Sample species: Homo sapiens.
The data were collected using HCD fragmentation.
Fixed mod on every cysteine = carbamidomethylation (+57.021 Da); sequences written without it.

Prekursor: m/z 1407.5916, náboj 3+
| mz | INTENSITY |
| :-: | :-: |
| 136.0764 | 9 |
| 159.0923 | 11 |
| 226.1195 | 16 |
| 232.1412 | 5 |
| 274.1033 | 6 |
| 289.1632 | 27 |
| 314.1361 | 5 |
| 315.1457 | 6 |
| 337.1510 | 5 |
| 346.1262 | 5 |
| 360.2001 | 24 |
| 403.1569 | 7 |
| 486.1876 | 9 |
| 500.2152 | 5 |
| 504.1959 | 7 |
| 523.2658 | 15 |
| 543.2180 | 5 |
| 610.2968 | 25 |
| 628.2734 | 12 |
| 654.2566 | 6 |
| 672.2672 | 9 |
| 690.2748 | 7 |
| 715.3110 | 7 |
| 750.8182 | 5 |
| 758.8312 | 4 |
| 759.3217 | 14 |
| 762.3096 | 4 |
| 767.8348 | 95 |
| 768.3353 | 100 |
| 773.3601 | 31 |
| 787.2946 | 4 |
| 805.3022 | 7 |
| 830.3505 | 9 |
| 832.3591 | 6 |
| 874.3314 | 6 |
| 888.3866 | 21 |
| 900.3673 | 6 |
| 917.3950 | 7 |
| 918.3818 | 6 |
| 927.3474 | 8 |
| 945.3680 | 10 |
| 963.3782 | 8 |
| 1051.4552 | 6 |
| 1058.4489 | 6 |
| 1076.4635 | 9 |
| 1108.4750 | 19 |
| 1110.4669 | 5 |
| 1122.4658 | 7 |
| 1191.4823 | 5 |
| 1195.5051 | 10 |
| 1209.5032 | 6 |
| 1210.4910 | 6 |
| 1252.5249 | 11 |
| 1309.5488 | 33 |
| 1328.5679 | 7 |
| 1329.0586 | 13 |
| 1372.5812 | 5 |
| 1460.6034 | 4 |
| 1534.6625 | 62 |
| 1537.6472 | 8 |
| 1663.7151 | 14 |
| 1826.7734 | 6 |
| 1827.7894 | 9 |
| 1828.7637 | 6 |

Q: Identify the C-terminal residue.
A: It is arginine (R).

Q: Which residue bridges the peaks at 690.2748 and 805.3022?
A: The spacing comes out at 115.0274. That corresponds to aspartate (D), residue mass 115.0269.

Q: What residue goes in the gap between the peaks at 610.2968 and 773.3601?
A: Gap: 163.0633 | Match: tyrosine (Y) | Residue mass: 163.0633

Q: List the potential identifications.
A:
1. SADETWDSAIDTWSPSEWQMAYEPQGGSGYDYSYAGGR (confidence 0.99)

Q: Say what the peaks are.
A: 768.3353 y15++ isotope; 767.8348 y15++; 1534.6625 y15; 1309.5488 y13; 773.3601 y7; 289.1632 y3; 610.2968 y6; 360.2001 y4; 888.3866 y8; 1108.4750 y10; 226.1195 internal PQ; 523.2658 y5; 759.3217 y15-NH3++; 1663.7151 y16; 1329.0586 y24++ isotope; 628.2734 internal PSEWQ; 159.0923 immonium W; 1252.5249 y12; 945.3680 b9-H2O; 1195.5051 y11; 672.2672 b6-H2O; 1827.7894 y17 isotope; 1076.4635 b10; 136.0764 immonium Y; 486.1876 b5-H2O; 963.3782 b9; 690.2748 b6; 504.1959 b5; 1328.5679 y24++; 805.3022 b7; 1058.4489 b10-H2O; 874.3314 b8-H2O; 832.3591 y16++; 315.1457 internal WQ; 1051.4552 y9; 1826.7734 y17; 274.1033 b3; 1191.4823 b11; 232.1412 y2; 346.1262 internal DET; 314.1361 internal PSE; 500.2152 internal PSEW; 1460.6034 b13-H2O; 758.8312 y15-H2O++; 787.2946 b7-H2O

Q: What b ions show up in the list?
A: b3, b5, b6, b7, b9, b10 and b11.

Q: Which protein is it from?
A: Heterogeneous nuclear ribonucleoprotein K (HNRNPK, P61978), residues 340 to 377.

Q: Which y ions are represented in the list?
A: y2, y3, y4, y5, y6, y7, y8, y9, y10, y11, y12, y13, y15, y16, y17 and y24.